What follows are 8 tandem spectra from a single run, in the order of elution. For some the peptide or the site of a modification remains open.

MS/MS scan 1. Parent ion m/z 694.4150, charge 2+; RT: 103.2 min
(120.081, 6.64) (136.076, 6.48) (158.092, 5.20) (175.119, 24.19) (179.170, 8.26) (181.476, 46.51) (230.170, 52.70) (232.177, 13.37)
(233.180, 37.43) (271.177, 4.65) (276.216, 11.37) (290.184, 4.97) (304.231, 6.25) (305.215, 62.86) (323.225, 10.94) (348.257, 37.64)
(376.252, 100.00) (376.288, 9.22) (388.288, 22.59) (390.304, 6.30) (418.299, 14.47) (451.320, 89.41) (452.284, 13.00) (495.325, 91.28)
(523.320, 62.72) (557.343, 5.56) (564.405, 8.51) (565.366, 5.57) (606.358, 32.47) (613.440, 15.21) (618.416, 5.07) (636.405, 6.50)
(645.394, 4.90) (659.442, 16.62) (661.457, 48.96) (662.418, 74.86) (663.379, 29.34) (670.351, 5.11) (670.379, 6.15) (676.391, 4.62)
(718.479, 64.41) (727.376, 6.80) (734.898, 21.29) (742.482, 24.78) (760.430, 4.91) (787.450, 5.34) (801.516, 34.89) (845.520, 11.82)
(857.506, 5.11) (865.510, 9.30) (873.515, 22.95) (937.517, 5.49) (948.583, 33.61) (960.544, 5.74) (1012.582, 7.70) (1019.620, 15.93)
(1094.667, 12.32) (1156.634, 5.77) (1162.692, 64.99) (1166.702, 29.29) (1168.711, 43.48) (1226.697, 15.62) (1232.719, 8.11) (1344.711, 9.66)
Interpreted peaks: 451.320 y_1, 564.405 y_2, 661.457 y_3, 718.479 y_4, 865.510 y_5, 1012.582 y_6, 376.252 b_1, 523.320 b_2, 670.351 b_3, 727.376 b_4, 937.517 b_6, 801.516 y_5-64, 948.583 y_6-64, 606.358 b_3-64, 663.379 b_4-64, 760.430 b_5-64, 873.515 b_6-64, 348.257 a_1, 495.325 a_2, 662.418 p-64(2+), 120.081 immonium F, 305.215 intact tag
Peptide candidates: {"[+304.2071]-AFM[+15.9949]GPLK[+304.2071]": "very strong, 99%"}
Mods: a TMTpro tag on the N-terminus, oxidation on M3 and a TMTpro tag on K7
Monoisotopic mass: 1386.8190 Da
Matched intensity: 56%
Backbone bonds with an ion: 6 of 6
Precursor neutral mass: 1386.815 Da
Order taken from the database: none
Probable co-eluting peptide: [+304.2071]-K[+304.2071]TSGNQDEILVIR/3 at m/z 694.41, with 175.119 y_1, 613.440 y_5, 742.482 y_6, 857.506 y_7, 1156.634 y_10, 1344.711 y_12

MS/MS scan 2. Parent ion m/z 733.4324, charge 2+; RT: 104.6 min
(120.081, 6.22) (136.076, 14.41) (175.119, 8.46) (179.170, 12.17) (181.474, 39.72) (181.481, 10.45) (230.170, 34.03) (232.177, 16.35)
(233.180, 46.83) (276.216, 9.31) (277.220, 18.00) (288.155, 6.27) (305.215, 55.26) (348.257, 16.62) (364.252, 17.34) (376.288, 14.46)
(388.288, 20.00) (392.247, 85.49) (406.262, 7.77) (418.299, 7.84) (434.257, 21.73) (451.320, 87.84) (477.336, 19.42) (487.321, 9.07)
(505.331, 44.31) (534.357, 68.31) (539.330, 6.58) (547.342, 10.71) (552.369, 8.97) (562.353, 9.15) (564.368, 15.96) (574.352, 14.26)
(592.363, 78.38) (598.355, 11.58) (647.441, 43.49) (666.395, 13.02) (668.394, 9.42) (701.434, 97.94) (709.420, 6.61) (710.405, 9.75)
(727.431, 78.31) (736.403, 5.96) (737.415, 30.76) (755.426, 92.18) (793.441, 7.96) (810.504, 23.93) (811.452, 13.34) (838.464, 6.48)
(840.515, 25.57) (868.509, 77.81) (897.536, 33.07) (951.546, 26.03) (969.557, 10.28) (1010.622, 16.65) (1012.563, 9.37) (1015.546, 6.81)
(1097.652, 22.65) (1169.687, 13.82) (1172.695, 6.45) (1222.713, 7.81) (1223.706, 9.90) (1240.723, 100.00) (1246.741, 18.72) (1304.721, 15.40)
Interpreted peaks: 451.320 y_1, 598.355 y_2, 392.247 b_1, 505.331 b_2, 592.363 b_3, 755.426 b_4, 868.509 b_5, 1015.546 b_6, 534.357 y_2-64, 647.441 y_3-64, 810.504 y_4-64, 897.536 y_5-64, 1010.622 y_6-64, 487.321 b_2-18, 574.352 b_3-18, 737.415 b_4-18, 951.546 b_6-64, 364.252 a_1, 477.336 a_2, 564.368 a_3, 727.431 a_4, 840.515 a_5, 701.434 p-64(2+), 136.076 immonium Y, 305.215 intact tag
Peptide candidates: {"[+304.2071]-SLSYLM[+15.9949]K[+304.2071]": "very strong, 99%"}
Mods: a TMTpro tag on the N-terminus, oxidation on M6 and a TMTpro tag on K7
Monoisotopic mass: 1464.8507 Da
Matched intensity: 63%
Backbone bonds with an ion: 6 of 6
Precursor neutral mass: 1464.850 Da
Order taken from the database: none

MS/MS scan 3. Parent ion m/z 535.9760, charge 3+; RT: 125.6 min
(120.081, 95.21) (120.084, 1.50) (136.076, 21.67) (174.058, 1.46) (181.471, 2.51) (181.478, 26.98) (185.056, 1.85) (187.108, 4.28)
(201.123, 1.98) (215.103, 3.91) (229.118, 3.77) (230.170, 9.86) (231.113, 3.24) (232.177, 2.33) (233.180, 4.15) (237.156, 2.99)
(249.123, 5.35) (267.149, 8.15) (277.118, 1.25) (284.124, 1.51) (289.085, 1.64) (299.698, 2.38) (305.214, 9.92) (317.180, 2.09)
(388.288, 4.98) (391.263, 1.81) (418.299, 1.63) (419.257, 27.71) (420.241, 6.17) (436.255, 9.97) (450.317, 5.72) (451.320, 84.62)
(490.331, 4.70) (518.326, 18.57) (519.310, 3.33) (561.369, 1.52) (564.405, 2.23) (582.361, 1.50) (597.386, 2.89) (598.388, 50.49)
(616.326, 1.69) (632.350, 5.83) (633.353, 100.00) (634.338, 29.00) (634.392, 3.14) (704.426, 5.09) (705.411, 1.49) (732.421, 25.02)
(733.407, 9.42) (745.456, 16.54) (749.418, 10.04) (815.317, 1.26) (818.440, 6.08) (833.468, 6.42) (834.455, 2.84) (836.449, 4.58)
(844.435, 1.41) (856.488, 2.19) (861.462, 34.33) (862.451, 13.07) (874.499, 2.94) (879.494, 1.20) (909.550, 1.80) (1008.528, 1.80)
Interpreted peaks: 451.320 y_1, 598.388 y_2, 299.698 y_2(2+), 745.456 y_3, 874.499 y_4, 419.257 b_1, 518.326 b_2, 633.353 b_3, 732.421 b_4, 861.462 b_5, 1008.528 b_6, 856.488 y_4-18, 616.326 b_3-17, 844.435 b_5-17, 391.263 a_1, 490.331 a_2, 704.426 a_4, 833.468 a_5, 187.108 internal-VD-28, 201.123 internal-VE-28, 215.103 internal-VD, 229.118 internal-VE, 249.123 internal-EF-28, 277.118 internal-EF, 120.081 immonium F, 305.214 intact tag
Peptide candidates: {"[+304.2071]-NVDVEFFK[+304.2071]": "very strong, 99%"}
Mods: a TMTpro tag on the N-terminus and a TMTpro tag on K8
Monoisotopic mass: 1604.9059 Da
Matched intensity: 70%
Backbone bonds with an ion: 7 of 7
Precursor neutral mass: 1604.906 Da
Order taken from the database: none

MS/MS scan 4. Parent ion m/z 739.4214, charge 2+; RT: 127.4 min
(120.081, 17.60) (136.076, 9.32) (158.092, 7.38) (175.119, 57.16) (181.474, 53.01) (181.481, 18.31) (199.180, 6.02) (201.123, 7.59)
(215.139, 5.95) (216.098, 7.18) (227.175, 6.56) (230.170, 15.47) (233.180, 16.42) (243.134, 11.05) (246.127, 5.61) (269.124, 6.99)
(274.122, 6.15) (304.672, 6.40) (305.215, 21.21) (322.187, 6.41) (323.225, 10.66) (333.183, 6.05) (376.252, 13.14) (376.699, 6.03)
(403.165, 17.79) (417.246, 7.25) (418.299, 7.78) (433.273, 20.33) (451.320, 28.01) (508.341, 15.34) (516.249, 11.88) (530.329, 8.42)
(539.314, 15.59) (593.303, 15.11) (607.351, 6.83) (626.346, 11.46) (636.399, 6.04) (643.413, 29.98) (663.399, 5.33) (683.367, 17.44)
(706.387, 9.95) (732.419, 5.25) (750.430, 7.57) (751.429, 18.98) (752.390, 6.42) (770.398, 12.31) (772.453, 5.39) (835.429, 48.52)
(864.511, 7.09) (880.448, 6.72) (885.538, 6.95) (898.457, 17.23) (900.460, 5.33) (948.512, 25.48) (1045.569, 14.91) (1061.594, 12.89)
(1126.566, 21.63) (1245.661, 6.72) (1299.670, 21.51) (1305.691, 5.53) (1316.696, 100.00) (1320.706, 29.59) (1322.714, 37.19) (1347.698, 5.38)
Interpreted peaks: 175.119 y_1, 417.246 y_3, 530.329 y_4, 643.413 y_5, 772.453 y_6, 885.538 y_7, 1045.569 y_8, 433.273 b_1, 593.303 b_2, 706.387 b_3, 835.429 b_4, 948.512 b_5, 1061.594 b_6, 158.092 y_1-17, 403.165 internal-C[+57.0215]LE, 516.249 internal-C[+57.0215]LEL, 305.215 intact tag
Peptide candidates: {"[+304.2071]-QC[+57.0215]LELLLER": "very strong, 99%"}
Mods: a TMTpro tag on the N-terminus and carbamidomethylation on C2
Monoisotopic mass: 1476.8295 Da
Matched intensity: 32%
Backbone bonds with an ion: 7 of 8
Precursor neutral mass: 1476.828 Da
Order taken from the database: L7-E8

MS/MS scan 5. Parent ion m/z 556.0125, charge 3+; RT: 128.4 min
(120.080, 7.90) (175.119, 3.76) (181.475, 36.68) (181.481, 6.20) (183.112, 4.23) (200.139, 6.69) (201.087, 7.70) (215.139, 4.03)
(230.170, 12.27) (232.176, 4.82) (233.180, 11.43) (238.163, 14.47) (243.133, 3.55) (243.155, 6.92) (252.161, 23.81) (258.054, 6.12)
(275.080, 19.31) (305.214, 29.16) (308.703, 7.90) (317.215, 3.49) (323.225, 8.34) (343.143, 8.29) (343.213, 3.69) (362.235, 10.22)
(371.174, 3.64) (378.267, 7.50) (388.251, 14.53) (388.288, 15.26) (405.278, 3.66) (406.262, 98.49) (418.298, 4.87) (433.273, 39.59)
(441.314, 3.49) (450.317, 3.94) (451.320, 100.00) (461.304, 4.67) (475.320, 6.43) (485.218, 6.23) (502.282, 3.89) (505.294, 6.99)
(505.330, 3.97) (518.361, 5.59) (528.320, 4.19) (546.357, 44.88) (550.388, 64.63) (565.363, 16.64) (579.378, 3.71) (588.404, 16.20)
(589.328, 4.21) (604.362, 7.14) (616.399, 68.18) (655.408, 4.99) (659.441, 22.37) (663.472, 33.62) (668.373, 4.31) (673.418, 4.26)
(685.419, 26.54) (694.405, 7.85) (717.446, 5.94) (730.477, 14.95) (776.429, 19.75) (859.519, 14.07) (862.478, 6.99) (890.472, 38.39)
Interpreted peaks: 451.320 y_1, 550.388 y_2, 663.472 y_3, 406.262 b_1, 616.399 b_3, 776.429 b_4, 890.472 b_5, 378.267 a_1, 475.320 a_2, 588.404 a_3, 862.478 a_5, 275.080 internal-C[+57.0215]N, 371.174 internal-PLC[+57.0215], 485.218 internal-PLC[+57.0215]N, 305.214 intact tag
Peptide candidates: {"[+304.2071]-TPLC[+57.0215]NLLVK[+304.2071]": "weak, 50%", "[+304.2071]-TPLC[+57.0215]NILVK[+304.2071]": "weak, 50%"}
Precursor neutral mass: 1665.016 Da
Probable co-eluting peptide: [+304.2071]-QLIAELENK[+304.2071]/3 at m/z 556.01, with 546.357 b_2, 565.363 y_2, 659.441 b_3, 694.405 y_3, 730.477 b_4, 859.519 b_5

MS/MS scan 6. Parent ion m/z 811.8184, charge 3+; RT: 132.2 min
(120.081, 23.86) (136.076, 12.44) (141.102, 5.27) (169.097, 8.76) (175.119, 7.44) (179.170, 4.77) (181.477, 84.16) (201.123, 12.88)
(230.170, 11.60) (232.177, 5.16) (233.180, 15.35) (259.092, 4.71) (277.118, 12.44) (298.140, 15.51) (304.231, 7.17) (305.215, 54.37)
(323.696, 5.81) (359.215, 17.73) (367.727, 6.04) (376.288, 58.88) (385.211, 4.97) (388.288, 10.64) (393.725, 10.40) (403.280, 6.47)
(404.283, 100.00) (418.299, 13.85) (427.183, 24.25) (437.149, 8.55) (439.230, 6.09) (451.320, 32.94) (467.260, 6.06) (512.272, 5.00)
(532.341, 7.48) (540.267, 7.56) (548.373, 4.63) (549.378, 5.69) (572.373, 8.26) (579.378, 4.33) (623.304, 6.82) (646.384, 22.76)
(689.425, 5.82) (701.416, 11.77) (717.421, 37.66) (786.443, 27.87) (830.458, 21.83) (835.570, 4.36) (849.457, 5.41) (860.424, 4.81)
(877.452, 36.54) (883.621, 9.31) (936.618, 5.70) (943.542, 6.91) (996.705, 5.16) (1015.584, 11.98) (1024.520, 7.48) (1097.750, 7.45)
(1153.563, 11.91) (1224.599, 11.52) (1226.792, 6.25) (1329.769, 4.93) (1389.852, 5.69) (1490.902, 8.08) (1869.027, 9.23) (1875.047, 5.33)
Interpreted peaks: 451.320 y_1, 883.621 y_2, 996.705 y_3, 1097.750 y_4, 549.378 y_4(2+), 1226.792 y_5, 1389.852 y_6, 1490.902 y_7, 1015.584 y_12(2+), 404.283 b_1, 572.373 b_3, 701.416 b_4, 830.458 b_5, 943.542 b_6, 376.288 a_1, 298.140 internal-PAE, 427.183 internal-PAEE, 540.267 internal-PAEEI, 136.076 immonium Y, 305.215 intact tag
Peptide candidates: {"[+304.2071]-VPAEEITYETLK[+304.2071]K[+304.2071]": "very strong, 99%"}
Mods: a TMTpro tag on the N-terminus, a TMTpro tag on K12 and a TMTpro tag on K13
Monoisotopic mass: 2432.4348 Da
Matched intensity: 44%
Backbone bonds with an ion: 11 of 12
Precursor neutral mass: 2432.433 Da
Order taken from the database: P2-A3

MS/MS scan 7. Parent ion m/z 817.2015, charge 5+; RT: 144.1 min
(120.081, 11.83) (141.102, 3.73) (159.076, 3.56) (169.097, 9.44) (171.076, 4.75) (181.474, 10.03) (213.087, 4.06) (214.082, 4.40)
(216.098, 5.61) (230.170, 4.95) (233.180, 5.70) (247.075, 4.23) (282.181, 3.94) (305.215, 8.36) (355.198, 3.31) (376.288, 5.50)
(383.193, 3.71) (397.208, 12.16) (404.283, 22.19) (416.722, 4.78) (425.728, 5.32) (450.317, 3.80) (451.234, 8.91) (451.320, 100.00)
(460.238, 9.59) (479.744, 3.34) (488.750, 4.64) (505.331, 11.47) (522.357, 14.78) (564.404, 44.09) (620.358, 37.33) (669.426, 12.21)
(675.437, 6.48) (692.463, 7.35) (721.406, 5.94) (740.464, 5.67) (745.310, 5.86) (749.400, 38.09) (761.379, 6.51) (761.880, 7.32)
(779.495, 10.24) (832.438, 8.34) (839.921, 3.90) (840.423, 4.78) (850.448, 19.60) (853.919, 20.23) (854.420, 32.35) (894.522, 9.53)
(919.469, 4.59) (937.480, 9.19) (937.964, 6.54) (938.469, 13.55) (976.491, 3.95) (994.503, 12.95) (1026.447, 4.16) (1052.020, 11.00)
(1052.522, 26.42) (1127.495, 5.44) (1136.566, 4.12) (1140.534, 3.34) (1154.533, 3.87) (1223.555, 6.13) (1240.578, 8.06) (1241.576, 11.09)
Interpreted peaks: 451.320 y_1, 564.404 y_2, 692.463 y_3, 779.495 y_4, 894.522 y_5, 404.283 b_1, 505.331 b_2, 620.358 b_3, 749.400 b_4, 850.448 b_5, 937.480 b_6, 994.503 b_7, 1154.533 b_8, 1241.576 b_9, 675.437 y_3-17, 832.438 b_5-18, 919.469 b_6-18, 976.491 b_7-18, 1223.555 b_9-18, 376.288 a_1, 721.406 a_4, 159.076 internal-GT, 213.087 internal-PD, 216.098 internal-SQ, 247.075 internal-MD, 383.193 internal-PDGL, 120.081 immonium F, 305.215 intact tag
Peptide candidates: {"[+304.2071]-VTDETSGC[+57.0215]SLTC[+57.0215]AQFHPDGLIFGTGTMDSQIK[+304.2071]": "strong, 90%"}
Mods: a TMTpro tag on the N-terminus, carbamidomethylation on C8, carbamidomethylation on C12 and a TMTpro tag on K32
Monoisotopic mass: 4080.9728 Da
Matched intensity: 58%
Backbone bonds with an ion: 14 of 31
Precursor neutral mass: 4080.971 Da
Order taken from the database: L10-M27

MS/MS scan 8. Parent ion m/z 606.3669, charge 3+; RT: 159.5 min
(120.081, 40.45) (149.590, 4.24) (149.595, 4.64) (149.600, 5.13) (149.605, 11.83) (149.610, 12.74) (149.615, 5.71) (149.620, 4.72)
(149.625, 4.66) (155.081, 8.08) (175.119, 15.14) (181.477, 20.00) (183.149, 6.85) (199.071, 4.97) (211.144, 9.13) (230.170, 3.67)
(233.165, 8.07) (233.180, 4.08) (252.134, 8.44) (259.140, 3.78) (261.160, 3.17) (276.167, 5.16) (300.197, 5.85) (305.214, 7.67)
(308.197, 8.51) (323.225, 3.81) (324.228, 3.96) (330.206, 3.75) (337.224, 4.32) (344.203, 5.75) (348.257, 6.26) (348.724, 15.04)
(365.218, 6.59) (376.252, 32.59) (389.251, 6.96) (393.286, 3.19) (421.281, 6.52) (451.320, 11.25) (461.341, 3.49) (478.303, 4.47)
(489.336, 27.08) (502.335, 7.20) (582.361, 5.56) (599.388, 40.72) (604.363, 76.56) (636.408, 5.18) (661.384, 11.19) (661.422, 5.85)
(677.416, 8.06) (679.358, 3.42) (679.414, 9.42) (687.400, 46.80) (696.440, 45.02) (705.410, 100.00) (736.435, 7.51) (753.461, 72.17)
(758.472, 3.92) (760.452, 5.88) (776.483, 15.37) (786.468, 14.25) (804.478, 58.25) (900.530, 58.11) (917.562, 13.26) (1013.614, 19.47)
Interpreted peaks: 175.119 y_1, 276.167 y_2, 389.251 y_3, 502.335 y_4, 599.388 y_5, 300.197 y_5(2+), 696.440 y_6, 348.724 y_6(2+), 753.461 y_7, 900.530 y_8, 1013.614 y_9, 376.252 b_1, 489.336 b_2, 604.363 b_3, 705.410 b_4, 804.478 b_5, 917.562 b_6, 259.140 y_2-17, 582.361 y_5-17, 679.414 y_6-17, 736.435 y_7-17, 687.400 b_4-18, 786.468 b_5-18, 348.257 a_1, 461.341 a_2, 677.416 a_4, 776.483 a_5, 155.081 internal-GP, 183.149 internal-PL-28, 211.144 internal-PL, 233.165 internal-LF-28, 252.134 internal-GPP, 261.160 internal-LF, 308.197 internal-PPL, 324.228 internal-PLL, 365.218 internal-GPPL, 421.281 internal-PPLL, 120.081 immonium F, 305.214 intact tag
Peptide candidates: {"[+304.2071]-ALDTVLFGPPLLTR": "very strong, 99%"}
Mods: a TMTpro tag on the N-terminus
Monoisotopic mass: 1816.0783 Da
Matched intensity: 84%
Backbone bonds with an ion: 13 of 13
Precursor neutral mass: 1816.079 Da
Order taken from the database: none

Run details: The study's record names Homo sapiens and Mus musculus. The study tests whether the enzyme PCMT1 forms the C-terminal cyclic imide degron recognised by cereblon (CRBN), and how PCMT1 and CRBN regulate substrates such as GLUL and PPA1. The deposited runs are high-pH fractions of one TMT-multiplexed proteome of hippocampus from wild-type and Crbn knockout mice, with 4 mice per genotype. Sample conditions: run type: fraction series; material: hippocampus; tmt channels: wild type and Crbn knockout mice (4 each); fraction: 10. Cleavage enzyme: trypsin. Acquisition details: instrument Orbitrap Eclipse, fragmentation HCD.